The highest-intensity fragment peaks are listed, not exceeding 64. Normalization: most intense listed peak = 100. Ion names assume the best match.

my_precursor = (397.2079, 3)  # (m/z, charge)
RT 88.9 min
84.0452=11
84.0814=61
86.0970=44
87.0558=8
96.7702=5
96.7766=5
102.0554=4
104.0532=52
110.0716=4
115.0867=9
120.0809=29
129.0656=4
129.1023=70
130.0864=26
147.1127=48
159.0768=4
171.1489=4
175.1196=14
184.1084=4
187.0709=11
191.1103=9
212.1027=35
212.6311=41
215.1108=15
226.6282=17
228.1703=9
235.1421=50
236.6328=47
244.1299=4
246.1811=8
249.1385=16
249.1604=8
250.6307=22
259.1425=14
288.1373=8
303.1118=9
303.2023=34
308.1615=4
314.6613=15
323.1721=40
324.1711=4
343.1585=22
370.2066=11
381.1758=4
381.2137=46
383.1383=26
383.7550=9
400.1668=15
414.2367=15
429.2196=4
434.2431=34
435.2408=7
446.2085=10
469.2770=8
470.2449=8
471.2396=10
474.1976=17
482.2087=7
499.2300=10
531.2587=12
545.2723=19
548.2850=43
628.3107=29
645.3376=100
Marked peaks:
| m/z | ion |
|---|---|
| 84.0814 | imm. K-NH3 |
| 87.0558 | imm. N |
| 104.0532 | imm. M |
| 129.1023 | y(1)-H2O |
| 130.0864 | y(1)-NH3 |
| 147.1127 | y(1) |
| 228.1703 | b(2) |
| 246.1811 | y(2) |
| 288.1373 | internal MGV |
| 303.1118 | internal NMG |
| 303.2023 | y(3) |
| 314.6613 | y(6)-NH3++ |
| 323.1721 | y(6)++ |
| 400.1668 | internal PNMG |
| 414.2367 | b(4) |
| 434.2431 | y(4) |
| 446.2085 | internal KDAM |
| 499.2300 | internal PNMGV |
| 531.2587 | y(5)-NH3 |
| 545.2723 | b(5) |
| 548.2850 | y(5) |
| 628.3107 | y(6)-NH3 |
| 645.3376 | y(6) |
Match: VKDAMPNMGVK (prob. 0.99)
Modified residues: none
Formula: C50H88N14O15S2
Theoretical neutral mass: 1188.5995 Da
Precursor mass error: +2.0 ppm
Matched intensity: 52%
Bonds covered: 8 of 10
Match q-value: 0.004
Measured neutral mass: 1188.602 Da
Termini: one end was not made by the enzyme
Residues the ladder does not order: V1-K2, D3-A4

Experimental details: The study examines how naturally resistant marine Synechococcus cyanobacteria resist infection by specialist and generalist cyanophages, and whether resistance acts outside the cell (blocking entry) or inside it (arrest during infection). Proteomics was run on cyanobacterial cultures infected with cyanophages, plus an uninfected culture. Recorded for this sample: organism: Synechococcus; treatment: cyanophage infection. Peptides were generated by digestion with trypsin. Mass spectrometer: Q Exactive. Fragmentation method: HCD.